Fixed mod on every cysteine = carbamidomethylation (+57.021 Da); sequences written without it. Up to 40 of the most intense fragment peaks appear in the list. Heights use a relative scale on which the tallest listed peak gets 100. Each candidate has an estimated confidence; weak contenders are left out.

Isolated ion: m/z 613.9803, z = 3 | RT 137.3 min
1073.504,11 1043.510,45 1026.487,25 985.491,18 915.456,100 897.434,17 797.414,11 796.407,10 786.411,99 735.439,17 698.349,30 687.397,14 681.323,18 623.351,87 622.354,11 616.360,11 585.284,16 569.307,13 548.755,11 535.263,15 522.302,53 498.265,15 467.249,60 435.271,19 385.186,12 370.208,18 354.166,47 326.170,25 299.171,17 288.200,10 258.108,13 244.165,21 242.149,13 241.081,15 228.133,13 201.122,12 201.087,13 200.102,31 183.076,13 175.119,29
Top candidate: AQNALAEVQEYTSFLR (0.99)
Modified residues: none
Residues whose order the peaks leave open: A1-Q2, N3-A4
Identified fragments: y7 at 915.46, y6 at 786.41, y5 at 623.35, y4 at 522.30, y8 at 1043.51, b2 at 200.10, b7 at 698.35, y1 at 175.12, y8-17 at 1026.49, y3 at 435.27, b7-17 at 681.32, internal-NALA at 370.21, internal-NAL at 299.17, y7-18 at 897.43, b5 at 498.27, b2-17 at 183.08, b6 at 569.31, internal-VQ at 228.13, internal-AE at 201.09, internal-QE at 258.11, b4 at 385.19, b8 at 797.41, y2 at 288.20

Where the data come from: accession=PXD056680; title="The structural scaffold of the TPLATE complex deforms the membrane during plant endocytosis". Sample from Arabidopsis thaliana. The proteins were cleaved with trypsin.